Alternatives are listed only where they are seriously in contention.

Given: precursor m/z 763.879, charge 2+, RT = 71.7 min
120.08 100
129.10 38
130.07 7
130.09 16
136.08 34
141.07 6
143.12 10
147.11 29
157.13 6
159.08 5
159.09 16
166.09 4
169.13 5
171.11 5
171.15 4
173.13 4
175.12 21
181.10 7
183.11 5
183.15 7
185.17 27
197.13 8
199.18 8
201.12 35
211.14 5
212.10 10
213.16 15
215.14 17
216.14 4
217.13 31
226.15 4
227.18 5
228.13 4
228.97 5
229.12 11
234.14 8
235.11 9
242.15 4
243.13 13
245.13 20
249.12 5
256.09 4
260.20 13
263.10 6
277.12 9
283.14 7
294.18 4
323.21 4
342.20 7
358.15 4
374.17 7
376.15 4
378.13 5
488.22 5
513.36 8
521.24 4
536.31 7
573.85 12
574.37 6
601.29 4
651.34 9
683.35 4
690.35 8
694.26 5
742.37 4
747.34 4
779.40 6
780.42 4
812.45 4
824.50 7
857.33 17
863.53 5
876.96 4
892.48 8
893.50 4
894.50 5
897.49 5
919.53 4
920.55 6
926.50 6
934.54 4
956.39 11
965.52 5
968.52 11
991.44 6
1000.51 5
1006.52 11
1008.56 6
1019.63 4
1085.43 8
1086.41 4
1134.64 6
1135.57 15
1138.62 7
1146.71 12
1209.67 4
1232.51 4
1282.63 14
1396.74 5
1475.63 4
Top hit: FPFENLQDFEIK
Certainty: 0.99
PTMs: none; Chemical formula: C73H103N15O21; Bond coverage: 10 of 11; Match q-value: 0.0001; Precursor neutral mass: 1525.743 Da; Order not fixed by the main ion series: F9-E10
Interpreted peaks: 147.11 = y1, 260.20 = y2, 536.31 = y4, 651.34 = y5, 779.40 = y6, 892.48 = y7, 1006.52 = y8, 1135.57 = y9, 1282.63 = y10, 690.35 = y11++, 245.13 = b2, 521.24 = b4, 991.44 = b8, 129.10 = y1-H2O, 130.09 = y1-NH3, 217.13 = a2, 374.17 = int. PFE, 488.22 = int. PFEN, 120.08 = immonium F

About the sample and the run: Recorded for this sample: organism: Metallosphaera javensis; material: whole cells; treatment: none (host monoculture). Proteolytic enzyme: trypsin. Instrument used: Orbitrap Exploris 480. Fragmentation used: HCD.